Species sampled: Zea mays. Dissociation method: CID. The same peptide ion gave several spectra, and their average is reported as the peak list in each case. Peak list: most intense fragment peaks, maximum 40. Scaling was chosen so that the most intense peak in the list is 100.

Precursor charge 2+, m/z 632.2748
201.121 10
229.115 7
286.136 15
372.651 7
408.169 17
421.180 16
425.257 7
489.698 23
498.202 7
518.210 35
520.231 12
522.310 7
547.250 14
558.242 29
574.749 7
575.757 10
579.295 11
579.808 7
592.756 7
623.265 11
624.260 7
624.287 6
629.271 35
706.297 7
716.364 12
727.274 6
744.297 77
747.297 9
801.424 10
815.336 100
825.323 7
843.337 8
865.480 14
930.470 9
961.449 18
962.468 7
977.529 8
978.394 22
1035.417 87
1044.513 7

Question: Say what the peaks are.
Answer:
m/z 201.121: a2+
m/z 229.115: b2+
m/z 286.136: b3+
m/z 372.651: y6++
m/z 408.169: y7++
m/z 421.180: y3+
m/z 489.698: y8++
m/z 518.210: y9++
m/z 520.231: b5+
m/z 558.242: y4+
m/z 574.749: y10++
m/z 623.265: p-H2O++
m/z 629.271: y5+
m/z 706.297: b7+
m/z 727.274: y6-NH3+
m/z 744.297: y6+
m/z 815.336: y7+
m/z 825.323: b8-H2O+
m/z 843.337: b8+
m/z 978.394: y8+
m/z 1035.417: y9+

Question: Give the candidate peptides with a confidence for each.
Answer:
  DLGYADAHMDR, probability 0.99

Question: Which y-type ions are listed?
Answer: y3, y4, y5, y6, y7, y8, y9 and y10.

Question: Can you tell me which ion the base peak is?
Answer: The peak at m/z 815.336 is assigned to y7+, which represents the last 7 residues (ADAHMDR), charge 1+.